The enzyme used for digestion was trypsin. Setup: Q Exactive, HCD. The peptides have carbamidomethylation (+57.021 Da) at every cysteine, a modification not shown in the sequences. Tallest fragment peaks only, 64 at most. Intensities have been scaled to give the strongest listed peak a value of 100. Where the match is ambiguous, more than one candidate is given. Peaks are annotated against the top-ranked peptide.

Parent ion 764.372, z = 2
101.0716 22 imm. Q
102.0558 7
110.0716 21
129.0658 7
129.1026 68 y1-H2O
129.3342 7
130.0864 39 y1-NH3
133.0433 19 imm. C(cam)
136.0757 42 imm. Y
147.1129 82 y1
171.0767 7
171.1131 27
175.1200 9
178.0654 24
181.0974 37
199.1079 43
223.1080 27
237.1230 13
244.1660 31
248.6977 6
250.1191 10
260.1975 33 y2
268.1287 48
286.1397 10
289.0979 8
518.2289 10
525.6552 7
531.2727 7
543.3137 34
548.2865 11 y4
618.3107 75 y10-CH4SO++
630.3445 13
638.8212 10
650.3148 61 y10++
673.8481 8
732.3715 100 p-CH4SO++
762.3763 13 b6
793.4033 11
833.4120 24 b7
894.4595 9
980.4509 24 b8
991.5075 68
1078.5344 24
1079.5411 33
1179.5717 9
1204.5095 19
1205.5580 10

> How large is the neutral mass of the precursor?
1526.729 Da = 2 × (m/z − 1.00728).

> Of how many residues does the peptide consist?
12 residues.

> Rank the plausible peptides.
LDDRVYAM(+15.99)CQIK
Posterior probability: 99%

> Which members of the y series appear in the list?
y1, y2, y4 and y10.